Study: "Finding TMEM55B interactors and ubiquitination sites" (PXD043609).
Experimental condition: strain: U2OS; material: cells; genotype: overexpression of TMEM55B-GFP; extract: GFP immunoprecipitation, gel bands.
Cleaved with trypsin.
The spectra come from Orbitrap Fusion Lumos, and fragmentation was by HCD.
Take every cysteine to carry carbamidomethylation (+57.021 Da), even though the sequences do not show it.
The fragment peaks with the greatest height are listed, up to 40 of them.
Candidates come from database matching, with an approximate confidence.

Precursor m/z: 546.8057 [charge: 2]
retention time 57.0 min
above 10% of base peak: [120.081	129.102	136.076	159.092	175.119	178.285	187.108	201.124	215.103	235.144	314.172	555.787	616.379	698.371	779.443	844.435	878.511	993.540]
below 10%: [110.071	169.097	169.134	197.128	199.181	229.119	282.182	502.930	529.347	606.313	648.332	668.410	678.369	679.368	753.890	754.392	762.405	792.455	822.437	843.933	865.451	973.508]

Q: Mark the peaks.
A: 175.119: y1 +R | 529.347: y4 +QIL | 616.379: y5 +S | 779.443: y6 +Y | 878.511: y7 +V | 993.540: y8 +D | 215.103: b2 +VD | 314.172: b3 +V | 187.108: a2 | 136.076: Y immonium

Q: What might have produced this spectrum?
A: VDVYSQILR 0.99

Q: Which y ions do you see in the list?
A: y1, y4, y5, y6, y7 and y8.

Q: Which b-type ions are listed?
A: b2 and b3.

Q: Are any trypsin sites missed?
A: None.

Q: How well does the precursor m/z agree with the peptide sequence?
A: The expected m/z is 546.8060, making the error -0.6 ppm.